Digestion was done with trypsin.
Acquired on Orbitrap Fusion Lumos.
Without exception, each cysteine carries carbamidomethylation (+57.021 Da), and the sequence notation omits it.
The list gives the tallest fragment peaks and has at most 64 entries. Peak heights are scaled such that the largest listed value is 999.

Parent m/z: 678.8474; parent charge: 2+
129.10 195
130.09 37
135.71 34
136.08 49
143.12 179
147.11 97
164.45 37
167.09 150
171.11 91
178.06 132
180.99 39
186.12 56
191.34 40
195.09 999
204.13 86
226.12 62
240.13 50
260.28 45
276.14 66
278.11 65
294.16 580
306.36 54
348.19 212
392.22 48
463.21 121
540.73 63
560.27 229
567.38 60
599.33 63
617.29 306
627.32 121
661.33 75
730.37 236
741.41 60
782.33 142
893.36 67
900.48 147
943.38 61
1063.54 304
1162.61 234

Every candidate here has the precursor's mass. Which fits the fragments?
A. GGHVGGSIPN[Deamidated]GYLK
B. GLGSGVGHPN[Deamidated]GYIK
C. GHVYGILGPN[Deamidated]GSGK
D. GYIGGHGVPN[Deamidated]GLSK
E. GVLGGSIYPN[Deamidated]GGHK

The answer is C. Count of matched b and y ions: 1 for A, 2 for B, 13 for C, 1 for D and 1 for E.

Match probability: 99%
Ion assignments:
mz,ion
129.10,y(1)-H2O
130.09,y(1)-NH3
136.08,Y immonium
143.12,internal GI-CO
147.11,y(1)
167.09,a(2)
171.11,internal GI
186.12,y(2)-H2O
195.09,b(2)
204.13,y(2)
276.14,b(3)-H2O
294.16,b(3)
348.19,y(4)
463.21,y(5)
560.27,y(6)
599.33,a(6)
617.29,y(7)
627.32,b(6)
730.37,y(8)
900.48,y(10)
1063.54,y(11)
1162.61,y(12)